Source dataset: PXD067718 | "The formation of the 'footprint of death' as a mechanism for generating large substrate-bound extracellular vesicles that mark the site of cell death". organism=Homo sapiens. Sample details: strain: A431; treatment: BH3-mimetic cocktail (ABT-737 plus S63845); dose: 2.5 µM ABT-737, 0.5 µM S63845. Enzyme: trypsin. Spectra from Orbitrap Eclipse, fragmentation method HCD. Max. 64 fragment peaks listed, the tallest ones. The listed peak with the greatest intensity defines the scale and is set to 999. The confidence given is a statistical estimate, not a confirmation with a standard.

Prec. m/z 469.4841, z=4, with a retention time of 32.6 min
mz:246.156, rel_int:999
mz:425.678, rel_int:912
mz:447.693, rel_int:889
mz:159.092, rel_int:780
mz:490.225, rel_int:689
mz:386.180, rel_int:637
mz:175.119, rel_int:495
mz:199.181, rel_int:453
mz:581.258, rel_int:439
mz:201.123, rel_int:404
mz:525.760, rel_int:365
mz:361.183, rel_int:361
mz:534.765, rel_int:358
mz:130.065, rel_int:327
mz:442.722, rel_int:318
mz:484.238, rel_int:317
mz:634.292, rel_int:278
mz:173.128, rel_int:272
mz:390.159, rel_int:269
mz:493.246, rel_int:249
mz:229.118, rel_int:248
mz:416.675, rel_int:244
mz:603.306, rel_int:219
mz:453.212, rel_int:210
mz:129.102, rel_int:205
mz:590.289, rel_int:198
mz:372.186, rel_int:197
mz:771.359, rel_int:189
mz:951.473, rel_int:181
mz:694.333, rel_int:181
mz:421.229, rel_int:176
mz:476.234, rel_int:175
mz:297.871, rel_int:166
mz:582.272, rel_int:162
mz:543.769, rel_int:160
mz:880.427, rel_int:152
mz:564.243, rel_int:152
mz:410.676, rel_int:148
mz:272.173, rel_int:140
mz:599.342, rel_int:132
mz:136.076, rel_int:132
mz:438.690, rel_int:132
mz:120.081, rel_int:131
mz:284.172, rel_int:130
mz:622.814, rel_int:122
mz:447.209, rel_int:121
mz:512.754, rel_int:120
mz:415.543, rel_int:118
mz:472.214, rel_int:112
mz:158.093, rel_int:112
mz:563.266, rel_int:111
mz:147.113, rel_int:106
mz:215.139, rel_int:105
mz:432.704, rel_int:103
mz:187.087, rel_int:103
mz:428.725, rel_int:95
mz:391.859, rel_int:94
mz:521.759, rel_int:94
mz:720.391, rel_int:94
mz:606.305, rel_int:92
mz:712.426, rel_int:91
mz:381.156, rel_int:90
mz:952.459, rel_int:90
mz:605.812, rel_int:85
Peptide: RDTFNHLTTWLEDAR
Confidence: very high, 99%
Molecular formula: C82H123N25O26
Error: +0.1 ppm
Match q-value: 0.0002
Protein's organism: Homo sapiens
Neutral mass: 1873.907 Da
Order not fixed by the main ion series: R1-N5
Labelled peaks:
imm. F	120.08
y1-NH3	158.09
imm. W	159.09
y1	175.12
y2	246.16
y3	361.18
b6²⁺	386.18
b7²⁺	442.72
y4-H2O	472.21
b8-H2O²⁺	484.24
y4	490.23
b8²⁺	493.25
b9-H2O²⁺	534.77
b9²⁺	543.77
y5	603.31
b5	634.29
b6	771.36